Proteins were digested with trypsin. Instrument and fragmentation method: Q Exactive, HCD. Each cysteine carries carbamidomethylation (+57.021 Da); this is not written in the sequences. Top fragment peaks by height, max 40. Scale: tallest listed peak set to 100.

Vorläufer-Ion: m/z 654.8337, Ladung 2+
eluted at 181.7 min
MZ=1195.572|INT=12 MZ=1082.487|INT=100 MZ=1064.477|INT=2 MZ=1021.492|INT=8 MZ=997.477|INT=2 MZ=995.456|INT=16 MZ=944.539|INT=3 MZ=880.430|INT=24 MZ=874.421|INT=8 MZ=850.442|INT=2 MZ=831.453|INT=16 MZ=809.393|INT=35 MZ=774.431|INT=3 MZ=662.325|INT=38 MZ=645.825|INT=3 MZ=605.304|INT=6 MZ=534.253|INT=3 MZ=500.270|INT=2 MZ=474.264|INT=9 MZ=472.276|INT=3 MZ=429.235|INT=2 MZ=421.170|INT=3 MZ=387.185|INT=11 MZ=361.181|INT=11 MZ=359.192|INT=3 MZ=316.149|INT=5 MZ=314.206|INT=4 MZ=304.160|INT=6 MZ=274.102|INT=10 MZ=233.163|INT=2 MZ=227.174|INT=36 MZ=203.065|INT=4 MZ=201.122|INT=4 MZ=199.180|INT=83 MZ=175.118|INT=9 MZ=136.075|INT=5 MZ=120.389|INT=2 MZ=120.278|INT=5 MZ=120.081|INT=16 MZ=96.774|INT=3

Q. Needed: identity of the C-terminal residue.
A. R, that is, arginine.

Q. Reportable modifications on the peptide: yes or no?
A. No reportable modification.

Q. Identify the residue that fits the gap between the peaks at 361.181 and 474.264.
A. With a residue mass of 113.084, leucine or isoleucine (L/I) matches the gap of 113.083.

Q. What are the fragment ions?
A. y10 (1082.487), a2 (199.180), y6 (662.325), b2 (227.174), y7 (809.393), y8 (880.430), imm F (120.081), y9 (995.456), y11 (1195.572), internal LSDA (387.185), y3 (361.181), internal SDA (274.102), y1 (175.118), y4 (474.264), y2 (304.160), y5 (605.304), internal LSD (316.149), b3 (314.206), internal LS (201.122), internal SD (203.065), p-H2O²⁺ (645.825), a5 (472.276), internal SDAF (421.170), b5 (500.270), b4 (429.235), y10-H2O (1064.477)

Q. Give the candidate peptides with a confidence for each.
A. ILSDAFGMIGER (0.99)
Probably mixed in: KAVSADSSGAFIGGGELASLK/3 at m/z 655.68, with y8 (774.431), y9 (831.453), b10 (874.421), y10 (944.539), b11 (1021.492)